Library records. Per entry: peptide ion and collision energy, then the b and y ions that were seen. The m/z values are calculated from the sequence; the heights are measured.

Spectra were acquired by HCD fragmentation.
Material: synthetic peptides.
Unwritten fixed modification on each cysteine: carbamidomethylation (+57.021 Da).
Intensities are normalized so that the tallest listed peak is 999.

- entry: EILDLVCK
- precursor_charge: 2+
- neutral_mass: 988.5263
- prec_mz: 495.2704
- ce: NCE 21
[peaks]
"747.407","779" <y6>
"634.323","999" <y5>
"584.329","10" <b5>
"519.296","599" <y4>
"471.245","20" <b4>
"430.749","30" <y7^2+>
"406.212","639" <y3>
"374.207","999" <y6^2+>
"356.218","40" <b3>
"307.143","559" <y2>
"243.134","420" <b2>
"147.113","200" <y1>

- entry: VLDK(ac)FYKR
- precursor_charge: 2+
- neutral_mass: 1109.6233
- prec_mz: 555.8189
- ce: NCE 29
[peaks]
"1011.562","160" <y7>
"898.478","999" <y6>
"783.451","210" <y5>
"645.361","30" <b5>
"613.346","270" <y4>
"506.285","759" <y7^2+>
"498.292","40" <b4>
"466.277","160" <y3>
"449.743","370" <y6^2+>
"392.229","180" <y5^2+>
"328.187","50" <b3>
"303.214","70" <y2>
"213.160","180" <b2>
"175.119","160" <y1>

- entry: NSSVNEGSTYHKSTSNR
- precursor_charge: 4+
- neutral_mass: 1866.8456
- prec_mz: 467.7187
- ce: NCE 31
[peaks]
"992.491","60" <y8>
"829.427","200" <y7>
"790.377","50" <y14^2+>
"746.837","80" <b14^2+>
"740.842","649" <y13^2+>
"692.369","410" <y6>
"683.821","340" <y12^2+>
"619.300","999" <y11^2+>
"590.789","470" <y10^2+>
"564.274","629" <y5>
"547.273","400" <y9^2+>
"502.226","80" <b5>
"496.749","320" <y8^2+>
"494.231","70" <y13^3+>
"477.242","140" <y4>
"456.216","10" <y12^3+>
"415.217","400" <y7^2+>
"413.202","80" <y11^3+>
"394.195","50" <y10^3+>
"388.183","60" <b4>
"376.194","120" <y3>
"365.184","70" <y9^3+>
"346.688","70" <y6^2+>
"331.502","10" <y8^3+>
"289.162","10" <y2>
"289.114","40" <b3>
"202.082","240" <b2>
"175.119","50" <y1>

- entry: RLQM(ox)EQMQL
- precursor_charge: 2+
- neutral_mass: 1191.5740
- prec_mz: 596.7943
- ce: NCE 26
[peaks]
"1061.487","140" <b8>
"933.428","739" <b7>
"802.388","999" <b6>
"674.329","180" <b5>
"545.286","120" <b4>
"531.247","80" <b8^2+>
"467.218","200" <b7^2+>
"401.697","390" <b6^2+>
"398.251","140" <b3>
"391.201","70" <y3>
"337.668","150" <b5^2+>
"273.147","20" <b4^2+>
"270.192","40" <b2>
"260.160","190" <y2>
"132.102","70" <y1>

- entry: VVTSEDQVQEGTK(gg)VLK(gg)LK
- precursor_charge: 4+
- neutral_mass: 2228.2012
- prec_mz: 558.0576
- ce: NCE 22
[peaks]
"965.516","150" <y15^2+>
"922.000","220" <y14^2+>
"858.420","220" <b8>
"857.478","260" <y13^2+>
"759.352","819" <b7>
"735.936","649" <y11^2+>
"714.487","220" <y5>
"686.401","959" <y10^2+>
"677.695","699" <y16^3+>
"657.344","120" <b16^3+>
"631.293","160" <b6>
"622.372","500" <y9^2+>
"615.419","619" <y4>
"615.002","100" <y14^3+>
"557.851","260" <y8^2+>
"516.266","250" <b5>
"502.335","609" <y3>
"457.937","130" <y10^3+>
"300.192","150" <b3>
"260.197","220" <y2>
"199.144","999" <b2>
"147.113","200" <y1>